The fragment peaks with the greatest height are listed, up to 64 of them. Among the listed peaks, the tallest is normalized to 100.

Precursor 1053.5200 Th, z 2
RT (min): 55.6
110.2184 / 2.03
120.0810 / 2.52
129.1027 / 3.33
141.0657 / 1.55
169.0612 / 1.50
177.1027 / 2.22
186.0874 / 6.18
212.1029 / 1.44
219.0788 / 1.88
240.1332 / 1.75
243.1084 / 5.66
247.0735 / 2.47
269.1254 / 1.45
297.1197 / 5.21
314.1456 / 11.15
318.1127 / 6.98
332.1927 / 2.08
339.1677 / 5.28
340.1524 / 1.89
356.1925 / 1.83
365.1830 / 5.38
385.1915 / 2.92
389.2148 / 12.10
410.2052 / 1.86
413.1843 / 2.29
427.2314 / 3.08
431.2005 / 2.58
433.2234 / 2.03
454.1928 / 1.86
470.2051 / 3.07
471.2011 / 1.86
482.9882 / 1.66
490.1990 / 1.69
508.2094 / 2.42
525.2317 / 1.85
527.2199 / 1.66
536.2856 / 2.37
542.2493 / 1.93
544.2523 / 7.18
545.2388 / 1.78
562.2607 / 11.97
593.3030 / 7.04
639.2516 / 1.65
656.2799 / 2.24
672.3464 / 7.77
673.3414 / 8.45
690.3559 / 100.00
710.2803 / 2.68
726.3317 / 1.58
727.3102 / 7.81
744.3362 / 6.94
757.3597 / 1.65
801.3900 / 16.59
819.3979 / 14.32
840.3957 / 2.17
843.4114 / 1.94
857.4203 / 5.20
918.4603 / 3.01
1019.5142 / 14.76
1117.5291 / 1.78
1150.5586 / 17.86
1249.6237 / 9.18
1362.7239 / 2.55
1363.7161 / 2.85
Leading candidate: ANQIDMALVMTVEPGFGGQK 0.99
Modifications: none | Share of listed intensity explained: 77% | Protein match: Ribulose-phosphate 3-epimerase (RPE, Q96AT9) | Location: 132-151 | Measured neutral mass: 2105.025 Da | Order taken from the database: A1-N2, M6-A7, G18-K20
Explained peaks:
690.3559 y7
1150.5586 y11
801.3900 y8-H2O
1019.5142 y10
819.3979 y8
389.2148 y4
314.1456 b3
1249.6237 y12
727.3102 b7-NH3
544.2523 int. PGFGGQ
593.3030 y6
318.1127 int. DMA
744.3362 b7
186.0874 b2
243.1084 int. NQ
297.1197 b3-NH3
857.4203 b8
129.1027 y1-H2O
427.2314 b4
918.4603 y9
1363.7161 y13 M+1
1362.7239 y13
120.0810 F immonium
247.0735 int. DM
536.2856 y5
656.2799 b6-NH3
332.1927 y3
542.2493 b5
219.0788 int. DM-CO
410.2052 b4-NH3
525.2317 b5-NH3
356.1925 int. NQI
726.3317 b7-H2O
169.0612 b2-NH3

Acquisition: Taxonomy: Homo sapiens. The peptide ions were fragmented by HCD.